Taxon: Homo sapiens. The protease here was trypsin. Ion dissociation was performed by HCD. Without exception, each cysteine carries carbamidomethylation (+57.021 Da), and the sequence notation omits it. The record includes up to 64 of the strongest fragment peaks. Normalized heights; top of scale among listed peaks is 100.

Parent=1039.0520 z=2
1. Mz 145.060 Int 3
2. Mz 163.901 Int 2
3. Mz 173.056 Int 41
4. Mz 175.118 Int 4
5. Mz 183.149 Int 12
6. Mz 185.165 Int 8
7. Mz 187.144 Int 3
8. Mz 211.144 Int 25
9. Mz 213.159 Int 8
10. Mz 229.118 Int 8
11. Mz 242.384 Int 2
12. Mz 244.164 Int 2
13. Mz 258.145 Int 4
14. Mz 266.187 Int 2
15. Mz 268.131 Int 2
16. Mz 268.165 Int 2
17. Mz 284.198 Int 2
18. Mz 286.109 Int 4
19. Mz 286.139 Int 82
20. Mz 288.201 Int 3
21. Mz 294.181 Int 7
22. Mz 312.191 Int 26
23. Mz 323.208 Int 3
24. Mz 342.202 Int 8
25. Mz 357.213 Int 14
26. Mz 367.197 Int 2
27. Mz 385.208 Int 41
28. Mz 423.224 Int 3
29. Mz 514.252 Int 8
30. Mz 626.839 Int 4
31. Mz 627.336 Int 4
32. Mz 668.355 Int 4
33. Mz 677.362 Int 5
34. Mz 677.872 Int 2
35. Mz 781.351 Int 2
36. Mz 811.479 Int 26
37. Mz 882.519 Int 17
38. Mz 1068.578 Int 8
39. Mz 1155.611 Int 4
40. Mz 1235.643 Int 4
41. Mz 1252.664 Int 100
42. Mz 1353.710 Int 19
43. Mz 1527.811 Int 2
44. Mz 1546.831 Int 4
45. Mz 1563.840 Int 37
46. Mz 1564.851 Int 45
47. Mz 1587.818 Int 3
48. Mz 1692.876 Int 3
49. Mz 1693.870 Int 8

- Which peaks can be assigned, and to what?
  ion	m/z
a1	145.060
b1	173.056
y1	175.118
int(PL-CO)	183.149
int(LV-CO)	185.165
int(PL)	211.144
int(LV)	213.159
int(VE)	229.118
a2	258.145
b2-H2O	268.131
b2	286.139
y2	288.201
int(PLT-H2O)	294.181
int(PLT)	312.191
int(LVE)	342.202
a3	357.213
b3-H2O	367.197
b3	385.208
b4	514.252
y12++	626.839
y12++ iso1	627.336
y13-H2O++	668.355
y13++	677.362
y7	811.479
y8	882.519
y10	1068.578
y11	1155.611
y12-NH3	1235.643
y12	1252.664
y13	1353.710
y15-NH3	1546.831
y15	1563.840
y15 iso1	1564.851
y16	1692.876

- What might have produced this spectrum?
  [+43.0058]-ELVEPLTPSGEAPNQALLR (prob. 99%)

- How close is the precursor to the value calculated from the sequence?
  Calc. m/z 1039.0498, error +2.1 ppm.